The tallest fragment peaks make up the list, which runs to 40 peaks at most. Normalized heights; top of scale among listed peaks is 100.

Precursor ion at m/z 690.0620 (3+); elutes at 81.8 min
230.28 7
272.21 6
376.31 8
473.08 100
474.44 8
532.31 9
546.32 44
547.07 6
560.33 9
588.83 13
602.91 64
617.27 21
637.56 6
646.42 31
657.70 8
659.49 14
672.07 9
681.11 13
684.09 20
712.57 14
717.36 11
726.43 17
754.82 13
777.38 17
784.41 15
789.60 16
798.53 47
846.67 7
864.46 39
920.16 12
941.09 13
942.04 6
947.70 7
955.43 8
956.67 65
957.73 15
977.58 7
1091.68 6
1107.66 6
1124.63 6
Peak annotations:
y1 +K[+229.1629] 376.31
y3 +SP 560.33
y4 +G 617.27
y5 +C[+57.0215] 777.38
y6 +S 864.46
y7 +I 977.58
y8 +F 1124.63
b4^2+ 473.08
b5 +F 1091.68
b5^2+ 546.32
b6^2+ +I 602.91
b7^2+ +S 646.42
b8^2+ +C[+57.0215] 726.43
b9^2+ +G 754.82
b10^2+ +S 798.53
b7-H2O^2+ 637.56
b8-H2O^2+ 717.36
b10-H2O^2+ 789.60
precursor-H2O^3+ 684.09
Candidate: [+229.1629]-EK[+229.1629]VEFISC[+57.0215]GSPK[+229.1629]
Conf.: 99%
PTMs: a TMT 6/10/11-plex tag on the N-terminus, a TMT 6/10/11-plex tag on K2, carbamidomethylation on C8 and a TMT 6/10/11-plex tag on K12
Molecular formula: C84[13C]12H157N18[15N]3O26S
Monoisotopic mass: 2067.1643 Da
Mass error: -0.1 ppm
Intensity explained: 65%
Bond coverage: 8 of 11
Protein's organism: Paratrimastix pyriformis
Observed mass: 2067.164 Da
Residues the ladder does not order: E1-E4

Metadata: This sample is of Paratrimastix pyriformis origin. The sample: material: cells; tmt channels: differential centrifugation subcellular fractions (LOPIT). The proteins underwent trypsin digestion. Run on Orbitrap Fusion, fragmented with CID. Fragments were measured at unit resolution, so match them within 0.5 m/z.